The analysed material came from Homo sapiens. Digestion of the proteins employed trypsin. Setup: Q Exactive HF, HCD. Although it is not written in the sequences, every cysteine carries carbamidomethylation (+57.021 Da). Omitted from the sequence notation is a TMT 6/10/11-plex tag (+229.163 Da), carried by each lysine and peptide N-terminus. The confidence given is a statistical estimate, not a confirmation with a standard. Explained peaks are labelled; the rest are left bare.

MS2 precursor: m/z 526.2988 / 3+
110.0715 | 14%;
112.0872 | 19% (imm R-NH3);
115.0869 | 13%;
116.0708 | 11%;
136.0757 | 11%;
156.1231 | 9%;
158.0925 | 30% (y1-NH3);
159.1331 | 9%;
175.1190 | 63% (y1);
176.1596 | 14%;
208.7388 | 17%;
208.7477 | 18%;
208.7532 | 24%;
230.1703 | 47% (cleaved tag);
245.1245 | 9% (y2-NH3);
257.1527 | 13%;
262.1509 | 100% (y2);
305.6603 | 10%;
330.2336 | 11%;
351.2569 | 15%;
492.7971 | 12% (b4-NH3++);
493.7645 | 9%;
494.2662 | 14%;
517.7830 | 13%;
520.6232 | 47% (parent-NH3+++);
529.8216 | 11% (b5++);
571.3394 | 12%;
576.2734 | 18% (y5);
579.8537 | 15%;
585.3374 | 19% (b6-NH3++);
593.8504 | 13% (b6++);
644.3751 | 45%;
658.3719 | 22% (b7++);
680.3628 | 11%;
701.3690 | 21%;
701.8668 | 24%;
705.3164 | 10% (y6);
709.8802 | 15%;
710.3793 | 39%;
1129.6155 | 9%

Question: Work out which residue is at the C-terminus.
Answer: It is arginine (R).

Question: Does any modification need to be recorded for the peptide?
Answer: None.

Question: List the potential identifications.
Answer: {"KREEGQESR": 0.99}

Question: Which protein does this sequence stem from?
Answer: RNA-binding protein 6 (RBM6, P78332), residues 606 to 614.

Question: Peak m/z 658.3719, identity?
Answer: The identity of the m/z 658.3719 peak is b7++: the first 7 residues (KREEGQE), charge 2+.

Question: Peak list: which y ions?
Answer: y1, y2, y5 and y6.